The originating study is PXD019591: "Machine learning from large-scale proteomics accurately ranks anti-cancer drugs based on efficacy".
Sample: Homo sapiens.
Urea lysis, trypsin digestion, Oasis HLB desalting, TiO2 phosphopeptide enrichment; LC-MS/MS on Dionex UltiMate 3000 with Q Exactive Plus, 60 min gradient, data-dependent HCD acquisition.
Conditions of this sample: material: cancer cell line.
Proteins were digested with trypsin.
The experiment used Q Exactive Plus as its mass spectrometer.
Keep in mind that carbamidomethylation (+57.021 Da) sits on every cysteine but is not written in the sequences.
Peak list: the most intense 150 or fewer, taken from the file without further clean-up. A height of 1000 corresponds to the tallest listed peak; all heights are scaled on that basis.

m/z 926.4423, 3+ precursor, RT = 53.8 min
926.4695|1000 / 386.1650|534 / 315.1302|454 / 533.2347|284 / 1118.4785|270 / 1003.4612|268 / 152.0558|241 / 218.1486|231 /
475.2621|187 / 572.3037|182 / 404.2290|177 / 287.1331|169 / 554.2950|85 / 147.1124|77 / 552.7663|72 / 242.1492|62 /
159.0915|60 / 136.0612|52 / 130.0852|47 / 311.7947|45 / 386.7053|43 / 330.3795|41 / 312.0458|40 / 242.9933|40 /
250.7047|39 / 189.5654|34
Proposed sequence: [+43.0058]-GDVAFVKDQTVIQNTDGNNNEAWAK (0.40)
Precursor neutral mass: 2776.305 Da
Annotated peaks:
y1-NH3	130.0852
y1	147.1124
W immonium	159.0915
y2	218.1486
internal IQ	242.1492
a3	287.1331
b3	315.1302
b4	386.1650
y3	404.2290
y4	475.2621
b5	533.2347
b10(2+)	552.7663
y9	1003.4612
y10	1118.4785